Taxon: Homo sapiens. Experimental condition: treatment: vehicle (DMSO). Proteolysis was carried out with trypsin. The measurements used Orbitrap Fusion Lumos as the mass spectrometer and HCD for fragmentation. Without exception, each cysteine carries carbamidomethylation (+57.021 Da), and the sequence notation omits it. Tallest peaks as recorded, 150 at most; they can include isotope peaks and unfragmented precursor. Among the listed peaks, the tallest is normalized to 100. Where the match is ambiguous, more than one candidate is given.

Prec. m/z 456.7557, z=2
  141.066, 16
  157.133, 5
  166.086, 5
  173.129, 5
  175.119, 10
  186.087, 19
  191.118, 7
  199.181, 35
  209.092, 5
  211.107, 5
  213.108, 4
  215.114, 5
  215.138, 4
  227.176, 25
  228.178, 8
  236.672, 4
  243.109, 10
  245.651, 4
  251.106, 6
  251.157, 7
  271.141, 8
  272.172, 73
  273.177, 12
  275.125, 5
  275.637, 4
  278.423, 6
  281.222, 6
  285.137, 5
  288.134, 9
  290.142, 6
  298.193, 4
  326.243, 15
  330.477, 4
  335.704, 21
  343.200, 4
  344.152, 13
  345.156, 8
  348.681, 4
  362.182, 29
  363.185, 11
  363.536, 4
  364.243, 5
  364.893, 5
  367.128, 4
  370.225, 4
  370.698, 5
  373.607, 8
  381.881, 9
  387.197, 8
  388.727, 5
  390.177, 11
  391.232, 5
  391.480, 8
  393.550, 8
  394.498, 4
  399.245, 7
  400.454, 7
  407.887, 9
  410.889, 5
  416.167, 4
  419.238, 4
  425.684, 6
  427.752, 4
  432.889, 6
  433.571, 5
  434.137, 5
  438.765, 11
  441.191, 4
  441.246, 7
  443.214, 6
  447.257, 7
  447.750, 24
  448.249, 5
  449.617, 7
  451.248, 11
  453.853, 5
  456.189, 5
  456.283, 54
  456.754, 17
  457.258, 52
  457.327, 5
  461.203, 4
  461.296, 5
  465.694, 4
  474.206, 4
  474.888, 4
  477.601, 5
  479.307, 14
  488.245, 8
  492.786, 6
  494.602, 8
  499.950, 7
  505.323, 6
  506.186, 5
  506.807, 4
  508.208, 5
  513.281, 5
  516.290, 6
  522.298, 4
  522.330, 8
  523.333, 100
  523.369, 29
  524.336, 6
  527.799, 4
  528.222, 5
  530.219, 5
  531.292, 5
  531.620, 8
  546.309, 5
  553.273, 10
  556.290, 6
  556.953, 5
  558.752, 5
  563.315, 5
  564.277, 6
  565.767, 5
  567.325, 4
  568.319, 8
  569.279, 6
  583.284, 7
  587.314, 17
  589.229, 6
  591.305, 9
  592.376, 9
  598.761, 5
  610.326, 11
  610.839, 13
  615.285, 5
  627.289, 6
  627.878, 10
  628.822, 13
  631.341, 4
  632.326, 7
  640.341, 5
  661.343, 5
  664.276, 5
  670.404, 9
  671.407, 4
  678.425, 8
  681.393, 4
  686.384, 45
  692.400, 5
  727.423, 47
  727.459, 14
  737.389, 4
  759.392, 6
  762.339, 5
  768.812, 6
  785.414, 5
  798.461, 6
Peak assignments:
523.333: y5
670.404: y6 +F
335.704: y6^2
727.423: y7 +G
798.461: y8 +A
186.087: b3 +GGA
243.109: b4 +G
390.177: b5 +F
505.323: y5-H2O
419.238: y9-H2O^2
627.289: b8-H2O
215.114: a4
362.182: a5
447.750: prec-H2O^2
456.754: prec^2
363.185: a5+i
448.249: prec-H2O^2+i
524.336: y5+i
671.407: y6+i
Leading candidate: GGAGFPTGLK[Label:13C(6)15N(2)] (confidence 0.55)